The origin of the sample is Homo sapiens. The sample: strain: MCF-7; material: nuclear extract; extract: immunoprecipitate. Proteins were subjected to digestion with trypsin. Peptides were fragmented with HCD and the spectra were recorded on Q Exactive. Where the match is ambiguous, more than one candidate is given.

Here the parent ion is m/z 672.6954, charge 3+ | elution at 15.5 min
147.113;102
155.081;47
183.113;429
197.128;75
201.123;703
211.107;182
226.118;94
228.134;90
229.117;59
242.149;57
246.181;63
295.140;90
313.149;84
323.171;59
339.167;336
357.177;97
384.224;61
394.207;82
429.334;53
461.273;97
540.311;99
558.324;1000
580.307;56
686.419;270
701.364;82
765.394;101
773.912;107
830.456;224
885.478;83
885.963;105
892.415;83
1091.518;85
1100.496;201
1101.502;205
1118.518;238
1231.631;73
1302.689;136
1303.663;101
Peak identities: 147.113: y1 +K, 246.181: y2 +V, 461.273: y5 +GAS, 558.324: y6 +P, 686.419: y7 +K, 773.912: y15 2+, 830.456: y16 2+ +L, 229.117: b2 +EV, 357.177: b3 +Q, 1118.518: b10, 540.311: y6-H2O, 701.364: y14-NH3 2+, 765.394: y15-NH3 2+, 885.478: y17-H2O 2+, 211.107: b2-H2O, 339.167: b3-H2O, 580.307: b5-H2O, 1100.496: b10-H2O, 201.123: a2, 155.081: int GP, 226.118: int PGA, 228.134: int VQ, 242.149: int QL, 313.149: int PGAS, 1101.502: b10-H2O iso1
Proposed sequence: EVQLQQSGPELVKPGASVK, carrying a sodium ion in place of a proton (+21.982 Da) at an undetermined site
Confidence: strong, 90%
Precursor neutral mass: 2015.064 Da